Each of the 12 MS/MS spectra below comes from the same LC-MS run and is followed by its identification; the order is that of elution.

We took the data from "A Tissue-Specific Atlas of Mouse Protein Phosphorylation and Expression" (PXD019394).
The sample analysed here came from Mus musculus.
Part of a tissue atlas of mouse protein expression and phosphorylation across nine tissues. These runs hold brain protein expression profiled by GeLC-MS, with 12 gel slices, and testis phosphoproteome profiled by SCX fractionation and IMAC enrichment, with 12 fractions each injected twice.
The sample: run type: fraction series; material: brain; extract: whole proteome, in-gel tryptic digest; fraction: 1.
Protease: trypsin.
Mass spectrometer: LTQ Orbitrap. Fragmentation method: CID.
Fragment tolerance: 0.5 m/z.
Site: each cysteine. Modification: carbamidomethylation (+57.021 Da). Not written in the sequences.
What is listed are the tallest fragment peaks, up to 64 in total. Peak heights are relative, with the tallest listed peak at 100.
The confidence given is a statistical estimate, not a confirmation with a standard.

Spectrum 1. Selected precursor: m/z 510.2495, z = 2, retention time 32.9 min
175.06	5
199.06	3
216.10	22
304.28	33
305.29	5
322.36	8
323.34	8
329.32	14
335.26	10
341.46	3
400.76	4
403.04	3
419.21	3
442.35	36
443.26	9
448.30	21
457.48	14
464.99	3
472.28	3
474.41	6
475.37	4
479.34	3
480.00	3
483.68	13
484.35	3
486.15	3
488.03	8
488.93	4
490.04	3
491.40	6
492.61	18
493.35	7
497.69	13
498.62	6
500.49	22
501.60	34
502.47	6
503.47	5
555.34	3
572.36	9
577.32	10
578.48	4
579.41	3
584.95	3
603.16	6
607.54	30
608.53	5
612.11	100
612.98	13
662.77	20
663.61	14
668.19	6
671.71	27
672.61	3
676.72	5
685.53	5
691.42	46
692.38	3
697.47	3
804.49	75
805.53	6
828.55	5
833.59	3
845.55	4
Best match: SQLNELCR
Assignment confidence: almost certain
Also possible: none in contention
Modifications: only the fixed ones; Intensity explained: 34%; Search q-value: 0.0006; Protein's organism: Mus musculus; Residues the ladder does not order: S1-Q2
Peak identities: 335.26 y2, 448.30 y3, 577.32 y4, 691.42 y5, 804.49 y6, 216.10 b2, 329.32 b3, 572.36 b5, 685.53 b6, 845.55 b7, 199.06 b2-NH3, 555.34 b5-NH3, 501.60 precursor-H2O^2, 578.48 y4 iso1, 692.38 y5 iso1, 805.53 y6 iso1

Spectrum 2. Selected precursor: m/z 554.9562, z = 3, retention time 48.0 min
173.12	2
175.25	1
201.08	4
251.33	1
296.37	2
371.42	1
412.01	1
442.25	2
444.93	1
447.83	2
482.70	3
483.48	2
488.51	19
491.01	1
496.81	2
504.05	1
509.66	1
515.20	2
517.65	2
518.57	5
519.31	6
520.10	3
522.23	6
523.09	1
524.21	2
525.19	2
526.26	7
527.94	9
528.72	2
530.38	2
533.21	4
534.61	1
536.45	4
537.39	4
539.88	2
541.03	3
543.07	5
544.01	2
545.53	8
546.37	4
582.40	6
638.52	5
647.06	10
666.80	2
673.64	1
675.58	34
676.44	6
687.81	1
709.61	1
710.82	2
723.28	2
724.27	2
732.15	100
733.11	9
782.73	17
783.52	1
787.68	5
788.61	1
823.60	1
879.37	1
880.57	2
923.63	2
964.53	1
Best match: VTLGEQAAALANPHDR
Assignment confidence: almost certain
Also possible: none in contention
Modifications: none; Intensity explained: 60%; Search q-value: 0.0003; Protein's organism: Mus musculus; Residues the ladder does not order: A7-N12, P13-R16
Peak identities: 524.21 y4, 518.57 y10^2, 582.40 y11^2, 647.06 y12^2, 675.58 y13^2, 732.15 y14^2, 488.51 y14^3, 782.73 y15^2, 522.23 y15^3, 201.08 b2, 173.12 a2

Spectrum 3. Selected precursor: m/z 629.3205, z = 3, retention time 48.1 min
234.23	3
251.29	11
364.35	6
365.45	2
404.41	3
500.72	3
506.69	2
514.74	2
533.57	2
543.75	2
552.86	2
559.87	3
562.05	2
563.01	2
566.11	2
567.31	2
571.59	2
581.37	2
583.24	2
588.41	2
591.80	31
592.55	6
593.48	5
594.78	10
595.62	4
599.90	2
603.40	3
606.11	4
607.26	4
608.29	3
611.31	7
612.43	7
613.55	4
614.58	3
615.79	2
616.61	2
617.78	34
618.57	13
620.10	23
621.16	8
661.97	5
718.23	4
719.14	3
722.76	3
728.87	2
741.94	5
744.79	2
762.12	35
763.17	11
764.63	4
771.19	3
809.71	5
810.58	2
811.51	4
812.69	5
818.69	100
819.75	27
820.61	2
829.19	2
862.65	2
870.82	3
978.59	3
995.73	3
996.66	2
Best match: LHLSLSLGSGGEESDKEK
Assignment confidence: almost certain
Also possible: none in contention
Modifications: none; Intensity explained: 44%; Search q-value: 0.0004; Protein's organism: Mus musculus; Residues the ladder does not order: S4-L5, S6-L7, G8-S9, G10-D15, K16-K18
Peak identities: 404.41 y3, 978.59 y9, 562.05 y11^2, 661.97 y13^2, 762.12 y15^2, 818.69 y16^2, 591.80 y17^3, 251.29 b2, 364.35 b3, 764.63 b7, 741.94 b15^2

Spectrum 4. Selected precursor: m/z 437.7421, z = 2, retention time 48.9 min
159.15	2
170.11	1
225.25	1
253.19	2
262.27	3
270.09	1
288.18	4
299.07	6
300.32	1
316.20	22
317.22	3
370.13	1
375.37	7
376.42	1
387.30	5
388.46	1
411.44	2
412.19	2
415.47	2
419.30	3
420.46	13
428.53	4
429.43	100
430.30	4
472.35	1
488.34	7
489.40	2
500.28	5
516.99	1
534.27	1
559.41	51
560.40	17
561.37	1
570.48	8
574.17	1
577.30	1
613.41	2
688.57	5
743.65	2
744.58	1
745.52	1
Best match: WEALLSR
Assignment confidence: almost certain
Also possible: none in contention
Modifications: none; Intensity explained: 44%; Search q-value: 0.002; Protein's organism: Mus musculus; Residues the ladder does not order: S6-R7
Peak identities: 262.27 y2, 375.37 y3, 488.34 y4, 559.41 y5, 688.57 y6, 316.20 b2, 387.30 b3, 500.28 b4, 613.41 b5, 288.18 a2, 376.42 y3 iso1, 388.46 b3 iso1, 489.40 y4 iso1, 560.40 y5 iso1

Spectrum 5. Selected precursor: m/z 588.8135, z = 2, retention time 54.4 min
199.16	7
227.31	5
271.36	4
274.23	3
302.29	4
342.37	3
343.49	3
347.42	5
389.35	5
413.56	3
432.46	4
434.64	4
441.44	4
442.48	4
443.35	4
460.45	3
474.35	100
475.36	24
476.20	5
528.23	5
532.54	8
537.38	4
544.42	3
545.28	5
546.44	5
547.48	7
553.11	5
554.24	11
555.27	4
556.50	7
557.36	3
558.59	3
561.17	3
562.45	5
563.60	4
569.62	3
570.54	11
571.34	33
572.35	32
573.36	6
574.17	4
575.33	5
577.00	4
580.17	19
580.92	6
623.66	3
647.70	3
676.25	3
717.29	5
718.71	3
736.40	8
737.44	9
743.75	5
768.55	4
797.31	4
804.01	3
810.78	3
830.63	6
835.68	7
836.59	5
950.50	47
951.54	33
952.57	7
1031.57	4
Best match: LLDVM[+15.9949]ELAEK
Assignment confidence: almost certain
Also possible: none in contention
Modifications: oxidation on M5; Intensity explained: 29%; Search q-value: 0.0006; Protein's organism: Mus musculus; Residues the ladder does not order: M5-E6, A8-K10
Peak identities: 347.42 y3, 460.45 y4, 736.40 y6, 835.68 y7, 950.50 y8, 227.31 b2, 342.37 b3, 441.44 b4, 830.63 b7, 442.48 y4-H2O, 570.54 b5-H2O, 413.56 a4, 580.17 precursor-H2O^2, 836.59 y7 iso1, 951.54 y8 iso1

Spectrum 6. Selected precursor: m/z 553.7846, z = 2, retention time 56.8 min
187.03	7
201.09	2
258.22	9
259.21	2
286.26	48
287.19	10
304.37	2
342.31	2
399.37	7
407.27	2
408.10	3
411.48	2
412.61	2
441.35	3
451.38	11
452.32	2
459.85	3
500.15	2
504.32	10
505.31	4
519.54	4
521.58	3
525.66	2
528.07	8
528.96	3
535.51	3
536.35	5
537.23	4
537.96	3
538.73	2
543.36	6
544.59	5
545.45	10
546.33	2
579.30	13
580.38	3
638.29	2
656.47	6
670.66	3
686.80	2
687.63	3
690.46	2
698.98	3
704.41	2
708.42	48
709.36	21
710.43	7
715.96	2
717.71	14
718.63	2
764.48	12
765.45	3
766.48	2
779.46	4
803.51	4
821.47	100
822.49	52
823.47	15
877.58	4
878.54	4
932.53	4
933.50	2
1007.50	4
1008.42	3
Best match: VWIEQFER
Assignment confidence: almost certain
Also possible: none in contention
Modifications: none; Intensity explained: 64%; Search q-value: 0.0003; Protein's organism: Mus musculus; Residues the ladder does not order: none
Peak identities: 304.37 y2, 451.38 y3, 579.30 y4, 708.42 y5, 821.47 y6, 1007.50 y7, 504.32 y7^2, 286.26 b2, 399.37 b3, 656.47 b5, 932.53 b7, 690.46 y5-H2O, 258.22 a2, 452.32 y3 iso1, 580.38 y4 iso1, 709.36 y5 iso1, 822.49 y6 iso1, 933.50 b7 iso1, 1008.42 y7 iso1

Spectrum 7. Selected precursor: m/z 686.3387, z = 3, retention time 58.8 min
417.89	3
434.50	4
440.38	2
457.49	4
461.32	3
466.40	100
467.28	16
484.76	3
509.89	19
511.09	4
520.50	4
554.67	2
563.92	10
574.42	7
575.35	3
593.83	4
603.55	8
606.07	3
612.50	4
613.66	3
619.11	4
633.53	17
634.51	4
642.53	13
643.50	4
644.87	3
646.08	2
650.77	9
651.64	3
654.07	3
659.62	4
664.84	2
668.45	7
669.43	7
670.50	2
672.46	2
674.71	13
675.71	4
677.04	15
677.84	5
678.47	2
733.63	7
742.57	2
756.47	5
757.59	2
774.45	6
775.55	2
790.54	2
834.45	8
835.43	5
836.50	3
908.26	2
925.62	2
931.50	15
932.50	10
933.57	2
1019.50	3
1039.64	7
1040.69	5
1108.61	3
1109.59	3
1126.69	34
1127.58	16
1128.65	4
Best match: SPFEIISPPASPPEM[+15.9949]TGQR
Assignment confidence: highly likely
Also possible: none in contention
Modifications: oxidation on M15; Intensity explained: 66%; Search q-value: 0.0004; Protein's organism: Mus musculus; Residues the ladder does not order: S1-I5, I6-S7, P9-A10, P13-R19
Peak identities: 834.45 y7, 931.50 y8, 466.40 y8^2, 509.89 y9^2, 593.83 y11^2, 642.53 y12^2, 742.57 y14^2, 574.42 b5, 774.45 b7, 1039.64 b10, 1126.69 b11, 563.92 b11^2, 633.53 y12-H2O^2, 677.04 y13-H2O^2, 669.43 b6-H2O, 756.47 b7-H2O, 1108.61 b11-H2O, 575.35 b5 iso1, 670.50 b6-H2O iso1, 757.59 b7-H2O iso1, 775.55 b7 iso1, 835.43 y7 iso1, 932.50 y8 iso1, 1040.69 b10 iso1, 1127.58 b11 iso1

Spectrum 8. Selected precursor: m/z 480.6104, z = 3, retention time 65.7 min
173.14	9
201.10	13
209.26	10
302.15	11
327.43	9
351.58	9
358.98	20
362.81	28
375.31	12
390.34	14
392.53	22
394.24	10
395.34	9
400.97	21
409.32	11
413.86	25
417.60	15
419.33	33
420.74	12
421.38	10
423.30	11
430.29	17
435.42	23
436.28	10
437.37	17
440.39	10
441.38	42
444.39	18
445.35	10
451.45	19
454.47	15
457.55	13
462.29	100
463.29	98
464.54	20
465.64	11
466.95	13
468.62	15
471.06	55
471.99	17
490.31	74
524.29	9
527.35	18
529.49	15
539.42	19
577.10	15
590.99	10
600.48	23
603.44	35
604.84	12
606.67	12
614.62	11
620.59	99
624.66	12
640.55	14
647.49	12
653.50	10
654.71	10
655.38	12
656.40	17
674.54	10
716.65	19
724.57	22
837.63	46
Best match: TVPQQVALLDSLR
Assignment confidence: almost certain
Also possible: none in contention
Modifications: none; Intensity explained: 31%; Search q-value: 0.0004; Protein's organism: Mus musculus; Residues the ladder does not order: T1-V2, P3-V6, L12-R13
Peak identities: 375.31 y3, 490.31 y4, 603.44 y5, 716.65 y6, 358.98 y6^2, 620.59 y11^2, 653.50 b6, 327.43 b6^2, 724.57 b7, 362.81 b7^2, 837.63 b8, 419.33 b8^2, 577.10 b11^2, 409.32 b4-NH3

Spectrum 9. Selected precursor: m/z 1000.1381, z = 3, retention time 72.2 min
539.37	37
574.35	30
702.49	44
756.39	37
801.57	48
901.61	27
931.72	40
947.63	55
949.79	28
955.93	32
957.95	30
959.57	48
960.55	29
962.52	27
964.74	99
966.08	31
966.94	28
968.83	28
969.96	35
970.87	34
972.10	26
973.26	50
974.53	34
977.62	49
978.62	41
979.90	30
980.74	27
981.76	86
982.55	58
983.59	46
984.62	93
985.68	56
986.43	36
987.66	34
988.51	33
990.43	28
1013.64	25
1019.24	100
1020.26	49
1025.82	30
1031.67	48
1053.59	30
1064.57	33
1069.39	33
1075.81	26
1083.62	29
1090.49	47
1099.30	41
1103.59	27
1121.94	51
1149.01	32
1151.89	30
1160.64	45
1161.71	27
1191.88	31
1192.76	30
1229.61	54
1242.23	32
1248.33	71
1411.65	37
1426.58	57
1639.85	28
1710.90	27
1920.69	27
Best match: STPDPEESPQELTDLAQETEVQAENIK
Assignment confidence: highly likely
Also possible: none in contention
Modifications: none; Intensity explained: 25%; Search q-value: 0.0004; Protein's organism: Mus musculus; Residues the ladder does not order: S1-E7, S8-Q10, L12-T13, D14-L15, T19-E20, A23-I26
Peak identities: 574.35 y5, 702.49 y6, 801.57 y7, 1031.67 y9, 1160.64 y10, 901.61 y16^2, 966.08 y17^2, 756.39 b7, 1411.65 b13, 1639.85 b15, 1710.90 b16, 984.62 b18^2, 1149.01 b21^2, 1426.58 b26^2, 1013.64 y9-H2O, 1161.71 y10 iso1

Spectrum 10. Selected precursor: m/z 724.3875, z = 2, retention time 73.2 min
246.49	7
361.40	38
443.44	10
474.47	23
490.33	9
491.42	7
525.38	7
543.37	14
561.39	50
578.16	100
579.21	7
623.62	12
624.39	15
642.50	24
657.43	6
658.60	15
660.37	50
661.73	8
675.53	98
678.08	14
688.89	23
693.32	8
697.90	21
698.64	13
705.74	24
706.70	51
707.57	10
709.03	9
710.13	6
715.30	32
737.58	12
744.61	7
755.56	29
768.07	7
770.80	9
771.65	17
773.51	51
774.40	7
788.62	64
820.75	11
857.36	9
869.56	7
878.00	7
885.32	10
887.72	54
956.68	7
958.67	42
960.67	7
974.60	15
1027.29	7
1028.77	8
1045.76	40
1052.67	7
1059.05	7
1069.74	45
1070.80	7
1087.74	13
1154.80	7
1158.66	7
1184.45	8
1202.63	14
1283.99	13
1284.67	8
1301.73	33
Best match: DSSLSAVLNSIDVK
Assignment confidence: almost certain
Also possible: none in contention
Modifications: none; Intensity explained: 63%; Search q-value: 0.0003; Protein's organism: Mus musculus; Residues the ladder does not order: D1-S2, N9-S10
Peak identities: 246.49 y2, 361.40 y3, 474.47 y4, 675.53 y6, 788.62 y7, 887.72 y8, 958.67 y9, 1045.76 y10, 1158.66 y11, 623.62 y12^2, 490.33 b5, 660.37 b7, 773.51 b8, 974.60 b10, 1087.74 b11, 1202.63 b12, 1301.73 b13, 657.43 y6-H2O, 771.65 y7-NH3, 1028.77 y10-NH3, 543.37 b6-H2O, 642.50 b7-H2O, 755.56 b8-H2O, 956.68 b10-H2O, 1069.74 b11-H2O, 1284.67 b13-NH3, 561.39 b6 or y5, 715.30 precursor-H2O^2, 774.40 b8 iso1

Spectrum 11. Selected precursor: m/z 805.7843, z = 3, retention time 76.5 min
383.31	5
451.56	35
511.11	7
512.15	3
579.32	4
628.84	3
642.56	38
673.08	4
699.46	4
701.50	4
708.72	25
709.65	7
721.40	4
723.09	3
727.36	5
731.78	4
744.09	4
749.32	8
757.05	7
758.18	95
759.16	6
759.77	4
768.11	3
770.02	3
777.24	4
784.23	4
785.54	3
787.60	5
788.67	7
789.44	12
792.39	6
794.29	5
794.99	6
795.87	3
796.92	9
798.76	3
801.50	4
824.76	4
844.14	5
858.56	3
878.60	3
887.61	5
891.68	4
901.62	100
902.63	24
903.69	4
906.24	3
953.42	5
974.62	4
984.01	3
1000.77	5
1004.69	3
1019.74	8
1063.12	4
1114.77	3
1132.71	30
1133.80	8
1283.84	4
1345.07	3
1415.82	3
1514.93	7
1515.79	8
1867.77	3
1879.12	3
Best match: APGVSVPLQLGLPDAVPPQYGALR
Assignment confidence: highly likely
Also possible: none in contention
Modifications: none; Intensity explained: 67%; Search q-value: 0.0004; Protein's organism: Mus musculus; Residues the ladder does not order: A1-V6, P7-L8, P13-D14, P17-Q19, Y20-R24
Peak identities: 579.32 y5, 901.62 y8, 451.56 y8^2, 1283.84 y12, 642.56 y12^2, 727.36 y14^2, 784.23 y15^2, 953.42 y18^2, 721.40 b8, 1019.74 b11, 1132.71 b12, 673.08 b14^2, 1415.82 b15, 708.72 b15^2, 1514.93 b16, 758.18 b16^2, 1114.77 b12-H2O, 902.63 y8 iso1, 1133.80 b12 iso1, 1515.79 b16 iso1

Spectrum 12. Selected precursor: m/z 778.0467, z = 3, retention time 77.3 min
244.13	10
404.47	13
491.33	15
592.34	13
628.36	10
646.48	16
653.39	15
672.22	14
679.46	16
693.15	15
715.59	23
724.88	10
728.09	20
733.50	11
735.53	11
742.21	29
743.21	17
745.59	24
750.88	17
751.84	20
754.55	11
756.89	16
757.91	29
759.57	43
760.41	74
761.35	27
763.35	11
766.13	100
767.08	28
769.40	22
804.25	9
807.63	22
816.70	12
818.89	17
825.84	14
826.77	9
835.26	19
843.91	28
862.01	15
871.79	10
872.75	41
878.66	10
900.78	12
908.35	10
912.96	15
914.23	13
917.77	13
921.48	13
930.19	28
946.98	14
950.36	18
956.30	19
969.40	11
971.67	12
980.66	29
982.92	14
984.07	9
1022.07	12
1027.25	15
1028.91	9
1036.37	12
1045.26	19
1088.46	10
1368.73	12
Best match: GWETDGPPAVLSIMAQSTSTQR
Assignment confidence: almost certain
Also possible: none in contention
Modifications: none; Intensity explained: 22%; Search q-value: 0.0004; Protein's organism: Mus musculus; Residues the ladder does not order: G1-W2, P7-M14, S19-R22
Peak identities: 491.33 y4, 592.34 y5, 679.46 y6, 843.91 y16^2, 872.75 y17^2, 930.19 y18^2, 980.66 y19^2, 1045.26 y20^2, 244.13 b2, 728.09 b14^2, 763.35 b15^2, 754.55 b15-H2O^2, 862.01 b17-H2O^2, 404.47 y7^2 or y3